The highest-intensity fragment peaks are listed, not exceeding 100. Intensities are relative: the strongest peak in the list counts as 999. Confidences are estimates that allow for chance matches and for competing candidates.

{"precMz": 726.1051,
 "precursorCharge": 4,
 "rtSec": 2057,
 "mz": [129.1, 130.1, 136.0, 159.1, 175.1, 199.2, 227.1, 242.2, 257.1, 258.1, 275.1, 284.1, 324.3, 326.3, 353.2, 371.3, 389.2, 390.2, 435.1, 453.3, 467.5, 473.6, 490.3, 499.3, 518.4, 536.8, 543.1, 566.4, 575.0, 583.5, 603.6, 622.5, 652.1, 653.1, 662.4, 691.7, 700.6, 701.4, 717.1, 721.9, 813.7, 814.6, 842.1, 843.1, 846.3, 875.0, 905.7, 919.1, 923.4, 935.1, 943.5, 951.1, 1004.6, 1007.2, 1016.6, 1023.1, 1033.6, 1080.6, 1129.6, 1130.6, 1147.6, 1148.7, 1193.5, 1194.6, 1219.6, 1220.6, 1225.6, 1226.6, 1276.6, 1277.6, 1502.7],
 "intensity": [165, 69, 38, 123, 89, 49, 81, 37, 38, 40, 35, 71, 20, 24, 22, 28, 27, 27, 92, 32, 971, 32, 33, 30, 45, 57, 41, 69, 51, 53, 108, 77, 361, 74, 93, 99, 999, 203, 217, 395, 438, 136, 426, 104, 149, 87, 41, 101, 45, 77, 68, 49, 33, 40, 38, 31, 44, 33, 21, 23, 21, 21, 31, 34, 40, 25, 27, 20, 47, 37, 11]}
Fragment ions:
m/z 136.0: imm. Y
m/z 159.1: imm. W
m/z 175.1: y1
m/z 242.2: b2-18
m/z 371.3: b3-18
m/z 389.2: b3
m/z 467.5: y13^3+
m/z 490.3: b4
m/z 575.0: y10^2+
m/z 603.6: y11^2+ or b5
m/z 652.1: y12^2+
m/z 691.7: y13-18^2+ or y13-17^2+
m/z 700.6: y13^2+
m/z 721.9: prec-18^4+
m/z 813.7: y15^2+
m/z 842.1: y16^2+
m/z 935.1: y17^2+
m/z 1007.2: y19^2+
m/z 1130.6: y10-18
m/z 1219.6: b11
m/z 1220.6: b11 M+1
m/z 1276.6: b12
m/z 1277.6: b12 M+1
m/z 1502.7: b14
Putative peptide: MKETIQGTGSWGPEPPGPGTTYSNPRR [98%]
PTMs: none
Monoisotopic mass: 2900.3875 Da
Precursor mass error: +1.3 ppm
Bonds covered: 10 of 26
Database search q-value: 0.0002
Protein match: Sentrin-specific protease 3 (Senp3, Q9EP97)
Residues: 1-27
Species: Mus musculus
Precursor neutral mass: 2900.391 Da
Order taken from the database: M1-E3, I5-T8, G9-S10, P13-E14, P16-G17, P18-R26

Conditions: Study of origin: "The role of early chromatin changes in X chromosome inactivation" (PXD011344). The sample originates from Mus musculus. Sample details: strain: TX1072 female embryonic stem cell line or derived clone; material: embryonic stem cell nuclear extract; extract: anti-FLAG immunoprecipitation, on-bead digest. Enzyme used for proteolysis: trypsin. The instrument in this experiment was Orbitrap Fusion; ions were fragmented by HCD. Fragment tolerance: 0.5 m/z.